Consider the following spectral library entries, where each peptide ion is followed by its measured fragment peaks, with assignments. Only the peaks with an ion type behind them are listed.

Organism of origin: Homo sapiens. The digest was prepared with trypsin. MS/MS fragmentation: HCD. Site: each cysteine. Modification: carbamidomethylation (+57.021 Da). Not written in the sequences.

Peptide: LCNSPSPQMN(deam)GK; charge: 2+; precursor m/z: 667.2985
129.102	34	y1-H2O
133.043	8	immonium C(cam)
147.113	12	y1
202.082	9	int. NS
204.134	25	y2
226.118	23	int. PQ
246.126	27	a2
274.122	82	b2
275.080	33	int. CN
319.161	38	y3
357.158	12	int. PQM
362.113	20	int. CNS
388.165	15	b3
410.203	14	int. PSPQ
450.198	80	y4
472.185	31	int. PQMN(deam)
475.196	15	b4
541.242	12	int. PSPQM
656.270	15	int. PSPQMN(deam)
675.312	100	y6
762.343	22	y7
841.387	15	y8-H2O
859.396	92	y8
946.429	37	y9
1043.444	11	y10-NH3
1060.471	36	y10
Probability correct: 99%

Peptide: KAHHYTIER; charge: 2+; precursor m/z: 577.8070
110.071	28	immonium H
158.093	4	y1-NH3
175.119	37	y1
200.139	5	b2
209.103	15	int. AH
247.130	6	int. HH-CO
273.135	6	int. HY-CO
275.125	19	int. HH
287.135	6	y2-NH3
301.129	9	int. HY
304.162	6	y2
309.204	5	a3
319.188	20	b3-H2O
337.198	16	b3
346.162	5	int. AHH
409.711	41	y6++
417.245	5	y3
446.260	6	a4
456.248	5	b4-H2O
469.234	4	y7-H2O++
474.256	8	b4
478.240	47	y7++
513.758	12	y8++
518.293	25	y4
681.356	80	y5
801.390	6	y6-NH3
818.415	100	y6
955.475	14	y7
1026.510	11	y8
Probability correct: 99%

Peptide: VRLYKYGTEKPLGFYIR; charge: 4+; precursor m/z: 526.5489
120.081	11	b2-NH3++
136.075	54	immonium Y
175.119	15	y1
239.150	15	b2-NH3
256.176	12	b2
288.202	11	y2
369.261	9	b3
403.238	23	b6-H2O++
412.243	28	b6++
433.249	11	y7++
445.917	8	b11+++
451.265	37	y3
497.297	9	y8++
504.329	20	a4
522.045	8	precursor-H2O++++
522.296	19	precursor-NH3++++
522.545	12	precursor-NH3++++ isotope
532.323	44	b4
598.336	21	y4
619.846	31	b10++
631.846	10	y11-H2O++
640.852	43	y11++
655.354	100	y5
660.417	66	b5
722.383	23	y12++
768.438	23	y6
865.490	97	y7
Probability correct: 99%